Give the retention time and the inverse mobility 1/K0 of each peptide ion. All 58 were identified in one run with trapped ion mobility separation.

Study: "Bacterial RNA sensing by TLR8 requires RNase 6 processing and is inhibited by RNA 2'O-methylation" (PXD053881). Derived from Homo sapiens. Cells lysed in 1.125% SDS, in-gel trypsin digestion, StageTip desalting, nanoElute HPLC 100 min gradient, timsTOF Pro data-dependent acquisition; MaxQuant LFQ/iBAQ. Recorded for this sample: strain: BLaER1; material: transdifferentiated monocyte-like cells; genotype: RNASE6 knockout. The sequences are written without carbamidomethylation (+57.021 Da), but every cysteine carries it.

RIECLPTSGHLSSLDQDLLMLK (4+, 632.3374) RT 75.5 min; 1/K0 = 0.888
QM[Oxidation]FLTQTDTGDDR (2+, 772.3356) RT 27.6 min; 1/K0 = 1.003
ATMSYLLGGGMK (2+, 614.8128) RT 58.2 min; 1/K0 = 0.894
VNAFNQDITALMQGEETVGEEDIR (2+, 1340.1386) RT 85.9 min; 1/K0 = 1.323
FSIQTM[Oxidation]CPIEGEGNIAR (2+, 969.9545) RT 56.9 min; 1/K0 = 1.106
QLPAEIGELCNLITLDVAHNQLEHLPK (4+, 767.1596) RT 89.0 min; 1/K0 = 0.949
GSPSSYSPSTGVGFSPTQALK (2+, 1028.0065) RT 60.2 min; 1/K0 = 1.138
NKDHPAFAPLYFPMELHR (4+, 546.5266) RT 68.6 min; 1/K0 = 0.869
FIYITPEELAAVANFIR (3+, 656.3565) RT 95.2 min; 1/K0 = 0.930
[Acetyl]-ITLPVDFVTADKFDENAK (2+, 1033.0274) RT 86.3 min; 1/K0 = 1.273
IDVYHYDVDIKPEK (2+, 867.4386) RT 48.0 min; 1/K0 = 1.114
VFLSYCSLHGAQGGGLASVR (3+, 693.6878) RT 59.8 min; 1/K0 = 0.974
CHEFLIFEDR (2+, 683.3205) RT 58.4 min; 1/K0 = 0.954
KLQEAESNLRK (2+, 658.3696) RT 6.6 min; 1/K0 = 0.954
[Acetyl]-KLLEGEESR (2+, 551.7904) RT 17.4 min; 1/K0 = 0.908
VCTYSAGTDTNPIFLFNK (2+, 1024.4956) RT 77.0 min; 1/K0 = 1.174
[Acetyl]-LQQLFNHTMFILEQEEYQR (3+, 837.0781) RT 90.2 min; 1/K0 = 0.948
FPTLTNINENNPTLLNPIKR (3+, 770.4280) RT 73.9 min; 1/K0 = 1.031
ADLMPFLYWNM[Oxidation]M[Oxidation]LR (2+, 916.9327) RT 88.7 min; 1/K0 = 1.107
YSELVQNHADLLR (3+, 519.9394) RT 41.6 min; 1/K0 = 0.847
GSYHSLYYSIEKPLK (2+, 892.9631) RT 42.2 min; 1/K0 = 1.136
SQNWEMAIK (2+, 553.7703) RT 41.3 min; 1/K0 = 0.854
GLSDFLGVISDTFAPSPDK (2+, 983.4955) RT 93.5 min; 1/K0 = 1.173
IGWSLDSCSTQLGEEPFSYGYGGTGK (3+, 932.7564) RT 82.0 min; 1/K0 = 0.986
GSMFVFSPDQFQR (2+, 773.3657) RT 75.7 min; 1/K0 = 1.002
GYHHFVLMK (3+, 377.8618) RT 18.7 min; 1/K0 = 0.730
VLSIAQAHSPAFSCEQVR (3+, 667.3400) RT 47.7 min; 1/K0 = 0.878
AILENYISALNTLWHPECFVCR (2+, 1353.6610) RT 92.7 min; 1/K0 = 1.485
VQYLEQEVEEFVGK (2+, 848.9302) RT 81.5 min; 1/K0 = 1.102
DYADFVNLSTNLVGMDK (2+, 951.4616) RT 87.0 min; 1/K0 = 1.113
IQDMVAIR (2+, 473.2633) RT 34.2 min; 1/K0 = 0.805
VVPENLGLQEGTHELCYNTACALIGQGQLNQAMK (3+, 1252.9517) RT 79.2 min; 1/K0 = 1.081
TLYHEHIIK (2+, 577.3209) RT 11.9 min; 1/K0 = 0.917
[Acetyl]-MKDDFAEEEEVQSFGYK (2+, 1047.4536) RT 70.2 min; 1/K0 = 1.181
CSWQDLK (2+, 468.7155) RT 27.2 min; 1/K0 = 0.806
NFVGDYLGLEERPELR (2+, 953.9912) RT 71.5 min; 1/K0 = 1.175
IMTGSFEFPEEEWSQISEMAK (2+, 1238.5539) RT 88.4 min; 1/K0 = 1.363
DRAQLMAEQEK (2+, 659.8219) RT 10.8 min; 1/K0 = 0.947
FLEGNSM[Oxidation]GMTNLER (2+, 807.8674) RT 44.5 min; 1/K0 = 1.020
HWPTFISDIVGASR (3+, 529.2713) RT 78.8 min; 1/K0 = 0.839
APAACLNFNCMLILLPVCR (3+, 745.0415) RT 91.7 min; 1/K0 = 0.976
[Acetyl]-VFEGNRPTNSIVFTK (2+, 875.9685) RT 64.4 min; 1/K0 = 1.094
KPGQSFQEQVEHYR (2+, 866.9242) RT 23.8 min; 1/K0 = 1.051
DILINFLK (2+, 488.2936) RT 82.6 min; 1/K0 = 0.817
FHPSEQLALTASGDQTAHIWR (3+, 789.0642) RT 58.2 min; 1/K0 = 1.017
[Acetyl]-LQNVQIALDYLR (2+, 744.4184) RT 86.0 min; 1/K0 = 1.010
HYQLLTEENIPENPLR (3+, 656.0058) RT 64.7 min; 1/K0 = 0.809
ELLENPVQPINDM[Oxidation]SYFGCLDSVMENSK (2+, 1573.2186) RT 87.0 min; 1/K0 = 1.477
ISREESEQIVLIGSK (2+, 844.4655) RT 41.0 min; 1/K0 = 1.073
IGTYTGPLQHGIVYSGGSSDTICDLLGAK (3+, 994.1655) RT 79.7 min; 1/K0 = 1.004
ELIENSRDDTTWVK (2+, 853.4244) RT 38.7 min; 1/K0 = 1.094
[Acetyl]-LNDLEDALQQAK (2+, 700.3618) RT 70.6 min; 1/K0 = 0.981
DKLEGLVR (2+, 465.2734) RT 22.2 min; 1/K0 = 0.822
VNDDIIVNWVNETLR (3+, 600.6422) RT 89.5 min; 1/K0 = 0.852
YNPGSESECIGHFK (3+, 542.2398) RT 28.8 min; 1/K0 = 0.784
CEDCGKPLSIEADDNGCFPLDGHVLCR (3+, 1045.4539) RT 67.5 min; 1/K0 = 1.010
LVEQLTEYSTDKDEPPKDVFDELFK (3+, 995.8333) RT 82.3 min; 1/K0 = 1.021
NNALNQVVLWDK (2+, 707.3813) RT 65.9 min; 1/K0 = 0.966